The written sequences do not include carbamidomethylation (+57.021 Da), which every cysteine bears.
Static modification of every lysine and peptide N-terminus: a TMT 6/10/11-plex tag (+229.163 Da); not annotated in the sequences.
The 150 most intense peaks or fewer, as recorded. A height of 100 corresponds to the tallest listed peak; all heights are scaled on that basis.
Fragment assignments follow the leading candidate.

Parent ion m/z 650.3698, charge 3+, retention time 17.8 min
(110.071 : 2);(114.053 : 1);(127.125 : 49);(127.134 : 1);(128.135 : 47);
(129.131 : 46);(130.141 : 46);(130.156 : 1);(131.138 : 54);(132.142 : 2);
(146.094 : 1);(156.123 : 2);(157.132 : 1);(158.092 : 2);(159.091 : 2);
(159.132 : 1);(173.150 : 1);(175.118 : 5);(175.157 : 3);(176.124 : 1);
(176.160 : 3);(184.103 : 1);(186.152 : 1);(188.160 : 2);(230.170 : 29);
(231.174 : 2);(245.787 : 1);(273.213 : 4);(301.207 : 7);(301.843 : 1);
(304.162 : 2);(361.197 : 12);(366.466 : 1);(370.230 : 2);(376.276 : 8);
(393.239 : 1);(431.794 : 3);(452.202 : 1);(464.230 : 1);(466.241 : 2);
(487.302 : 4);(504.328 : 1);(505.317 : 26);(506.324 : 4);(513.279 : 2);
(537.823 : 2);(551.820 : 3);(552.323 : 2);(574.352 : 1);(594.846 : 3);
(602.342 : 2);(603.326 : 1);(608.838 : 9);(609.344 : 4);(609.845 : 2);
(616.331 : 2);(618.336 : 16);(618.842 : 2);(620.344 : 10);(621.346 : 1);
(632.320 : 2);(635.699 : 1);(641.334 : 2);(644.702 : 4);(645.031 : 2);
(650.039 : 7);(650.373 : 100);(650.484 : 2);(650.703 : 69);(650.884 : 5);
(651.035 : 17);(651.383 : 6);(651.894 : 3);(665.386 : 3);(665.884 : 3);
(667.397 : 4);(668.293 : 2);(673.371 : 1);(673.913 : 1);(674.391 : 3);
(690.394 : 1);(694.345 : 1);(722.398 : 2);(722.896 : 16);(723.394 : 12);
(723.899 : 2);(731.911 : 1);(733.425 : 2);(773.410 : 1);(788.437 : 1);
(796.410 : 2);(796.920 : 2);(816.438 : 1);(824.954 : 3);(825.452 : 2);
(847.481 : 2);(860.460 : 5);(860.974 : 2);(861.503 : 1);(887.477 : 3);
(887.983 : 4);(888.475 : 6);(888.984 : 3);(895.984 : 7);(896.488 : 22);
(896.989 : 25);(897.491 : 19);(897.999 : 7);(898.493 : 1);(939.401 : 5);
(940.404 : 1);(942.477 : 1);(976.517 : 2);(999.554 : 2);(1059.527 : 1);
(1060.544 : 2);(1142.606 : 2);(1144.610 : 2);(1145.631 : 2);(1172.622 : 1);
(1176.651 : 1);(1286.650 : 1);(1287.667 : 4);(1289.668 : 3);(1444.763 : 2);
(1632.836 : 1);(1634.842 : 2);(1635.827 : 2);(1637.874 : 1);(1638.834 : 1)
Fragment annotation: y1 (376.28), y2 (505.32), y3 (620.34), y4 (733.43), y5 (847.48), y6 (976.52), y7++ (667.40), y8++ (731.91), y9++ (824.95), b1 (301.21), b3 (616.33), b4++ (487.30), b5++ (551.82), b6++ (608.84), b7++ (665.39), b8 (1444.76), b8++ (722.90), y3-H2O (602.34), y3-NH3 (603.33), y9-NH3++ (816.44), a1 (273.21), parent-NH3+++ (644.70), parent+++ (650.37), immonium W (159.09), tag ion (230.17), reporter ion (127.13), reporter ion (127.13), reporter ion (128.14), reporter ion (129.13), reporter ion (130.14), reporter ion (131.14), reporter ion 13C (132.14), tag ion 13C (231.17), y2 13C (506.32), b5++ 13C (552.32), b6++ 13C (609.34), b6++ 13C2 (609.85), y3 13C (621.35), parent-NH3+++ 13C (645.03), parent+++ 13C (650.70), parent+++ 13C2 (651.04), b7++ 13C (665.88), b8++ 13C (723.39), b8++ 13C2 (723.90), y9++ 13C (825.45)
Possible identities: {"AWEKENIN[+0.9840]EK": 0.99}
Modified residues: deamidation on N8; Calculated monoisotopic mass: 1948.0874 Da; Mass error: +0.1 ppm; Intensity explained: 69%; Bonds covered: 9 of 9; Protein: Large ribosomal subunit protein eL14 (RPL14, A0A8V0Z4Q7); Species: Gallus gallus; Precursor neutral mass: 1948.088 Da; Residues whose order the peaks leave open: none

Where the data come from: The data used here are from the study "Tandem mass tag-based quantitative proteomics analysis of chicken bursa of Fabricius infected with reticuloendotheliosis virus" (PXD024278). Source organism: Gallus gallus. Sample conditions: strain: specific-pathogen-free chicken; material: bursa of Fabricius; fraction: 5. Peptides were produced with trypsin as the protease. MS/MS on Q Exactive Plus, fragmentation by HCD.